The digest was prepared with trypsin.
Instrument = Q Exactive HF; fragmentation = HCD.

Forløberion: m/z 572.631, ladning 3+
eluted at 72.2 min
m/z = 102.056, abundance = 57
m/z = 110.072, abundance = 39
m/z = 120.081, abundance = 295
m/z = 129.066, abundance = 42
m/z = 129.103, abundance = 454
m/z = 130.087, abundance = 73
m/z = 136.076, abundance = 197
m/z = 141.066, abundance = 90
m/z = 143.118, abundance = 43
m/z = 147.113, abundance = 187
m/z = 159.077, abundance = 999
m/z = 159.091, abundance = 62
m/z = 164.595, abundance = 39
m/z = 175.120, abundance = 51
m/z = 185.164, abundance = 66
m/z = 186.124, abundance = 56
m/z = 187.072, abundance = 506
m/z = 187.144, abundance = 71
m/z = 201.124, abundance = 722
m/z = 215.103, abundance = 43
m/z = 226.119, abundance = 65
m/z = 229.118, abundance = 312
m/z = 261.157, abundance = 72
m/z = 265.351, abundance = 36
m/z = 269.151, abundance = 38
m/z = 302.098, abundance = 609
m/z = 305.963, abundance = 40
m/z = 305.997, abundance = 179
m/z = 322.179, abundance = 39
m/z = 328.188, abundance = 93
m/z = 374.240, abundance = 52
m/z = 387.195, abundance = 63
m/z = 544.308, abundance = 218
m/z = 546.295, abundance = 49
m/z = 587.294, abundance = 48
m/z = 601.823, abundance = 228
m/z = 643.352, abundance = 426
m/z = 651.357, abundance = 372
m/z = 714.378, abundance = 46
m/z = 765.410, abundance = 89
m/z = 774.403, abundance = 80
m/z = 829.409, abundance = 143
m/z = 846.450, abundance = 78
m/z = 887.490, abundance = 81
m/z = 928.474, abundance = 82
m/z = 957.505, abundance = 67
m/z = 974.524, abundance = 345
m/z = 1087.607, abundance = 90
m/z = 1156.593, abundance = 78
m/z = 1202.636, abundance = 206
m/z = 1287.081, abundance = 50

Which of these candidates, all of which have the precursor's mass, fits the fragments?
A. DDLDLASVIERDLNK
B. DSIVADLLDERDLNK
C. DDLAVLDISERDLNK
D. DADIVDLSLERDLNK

D, peptide DADIVDLSLERDLNK.

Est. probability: 0.99
Assignments:
* 159.08 = a2
* 201.12 = int(LS)
* 302.10 = b3
* 187.07 = b2
* 129.10 = y1-H2O
* 651.36 = y11²⁺
* 974.52 = y8
* 229.12 = int(DI)
* 601.82 = y10²⁺
* 544.31 = y9²⁺
* 1202.64 = y10
* 147.11 = y1
* 328.19 = int(DIV)
* 1087.61 = y9
* 765.41 = y13²⁺
* 887.49 = y7
* 774.40 = y6
* 130.09 = y1-NH3
* 261.16 = y2
* 957.51 = y8-NH3
* 102.06 = E immonium
* 374.24 = y3
* 215.10 = int(VD)